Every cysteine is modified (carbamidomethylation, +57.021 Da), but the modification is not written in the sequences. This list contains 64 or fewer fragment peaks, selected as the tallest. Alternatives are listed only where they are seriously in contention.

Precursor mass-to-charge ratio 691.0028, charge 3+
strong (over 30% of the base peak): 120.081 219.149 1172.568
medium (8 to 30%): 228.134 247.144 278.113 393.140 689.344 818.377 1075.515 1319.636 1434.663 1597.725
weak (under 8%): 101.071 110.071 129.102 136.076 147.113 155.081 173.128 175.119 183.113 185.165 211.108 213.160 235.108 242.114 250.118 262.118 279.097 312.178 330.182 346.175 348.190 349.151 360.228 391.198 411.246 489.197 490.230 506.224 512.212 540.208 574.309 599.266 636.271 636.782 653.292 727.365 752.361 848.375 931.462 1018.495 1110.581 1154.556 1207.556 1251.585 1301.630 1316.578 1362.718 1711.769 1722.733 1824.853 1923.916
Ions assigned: 110.071: imm(H) | 120.081: imm(F) | 136.076: imm(Y) | 155.081: PG internal | 175.119: y1 | 185.165: VI-CO internal | 213.160: VI internal | 219.149: a2 | 228.134: IN internal | 242.114: PGS internal | 247.144: b2 | 250.118: NY-CO internal | 278.113: NY internal | 279.097: YD internal | 312.178: y2 | 360.228: b3 | 391.198: INY internal | 393.140: NYD internal | 411.246: y3 | 506.224: INYD internal | 540.208: NYDF internal | 574.309: y4 | 599.266: PGSLED internal | 752.361: b6 | 818.377: y6 | 931.462: y7 | 1018.495: y8 | 1075.515: y9 | 1154.556: y10-H2O | 1172.568: y10 | 1301.630: y11-H2O | 1319.636: y11 | 1434.663: y12 | 1597.725: y13 | 1711.769: y14 | 1824.853: y15 | 1923.916: y16
Match: FVINYDFPGSLEDYVHR (99%)
Modifications: none
Monoisotopic mass: 2069.9847 Da
Precursor mass error: +0.9 ppm
Cleavages seen: 15 of 16

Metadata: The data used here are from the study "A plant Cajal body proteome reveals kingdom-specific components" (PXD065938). The specimen is from Nicotiana benthamiana. Sample conditions: material: leaf nuclear fractions and isolated Cajal bodies; extract: fluorescence-activated sorted nuclei and particles, crosslink reversed; method: label-free, Orbitrap Exploris 480, top20 HCD; pooled peak list. Digestion of the proteins employed trypsin. Multiply charged fragments may be listed at their singly charged m/z, since the data were charge-deconvoluted.